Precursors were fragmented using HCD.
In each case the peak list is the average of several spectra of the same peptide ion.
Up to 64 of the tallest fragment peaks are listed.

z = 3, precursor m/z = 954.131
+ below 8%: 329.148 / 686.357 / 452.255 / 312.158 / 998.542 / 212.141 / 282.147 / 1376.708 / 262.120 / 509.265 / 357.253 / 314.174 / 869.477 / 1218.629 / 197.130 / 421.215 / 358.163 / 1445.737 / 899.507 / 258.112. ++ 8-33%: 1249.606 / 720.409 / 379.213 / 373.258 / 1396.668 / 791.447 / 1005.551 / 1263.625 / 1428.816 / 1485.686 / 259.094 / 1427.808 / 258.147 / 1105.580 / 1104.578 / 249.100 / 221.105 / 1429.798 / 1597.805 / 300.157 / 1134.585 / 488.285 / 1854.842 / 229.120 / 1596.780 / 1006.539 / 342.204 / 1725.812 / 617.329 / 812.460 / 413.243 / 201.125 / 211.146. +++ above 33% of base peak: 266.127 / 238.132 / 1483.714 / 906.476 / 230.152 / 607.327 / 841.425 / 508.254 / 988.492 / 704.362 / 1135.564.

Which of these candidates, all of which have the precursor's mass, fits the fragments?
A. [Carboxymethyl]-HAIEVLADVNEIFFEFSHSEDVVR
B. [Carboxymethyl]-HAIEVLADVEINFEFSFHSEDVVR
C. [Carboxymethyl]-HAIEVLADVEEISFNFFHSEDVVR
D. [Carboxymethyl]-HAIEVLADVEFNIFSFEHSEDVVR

[Carboxymethyl]-HAIEVLADVEEISFNFFHSEDVVR, labeled C.

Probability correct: 99%
Fragment assignments: 1483.714 (y12) | 841.425 (y7) | 988.492 (y8) | 704.362 (y6) | 1135.564 (b10) | 1249.606 (y10) | 373.258 (y3) | 1396.668 (y11) | 249.100 (b2-H2O) | 1597.805 (y13 isotope) | 300.157 (y5-H2O²⁺) | 488.285 (y4) | 1854.842 (y15) | 1596.780 (y13) | 1006.539 (b9) | 342.204 (int IEV) | 1725.812 (b15) | 617.329 (y5) | 413.243 (int AIEV) | 686.357 (y6-H2O) | 314.174 (int AIE) | 421.215 (y7²⁺) | 358.163 (int VEE)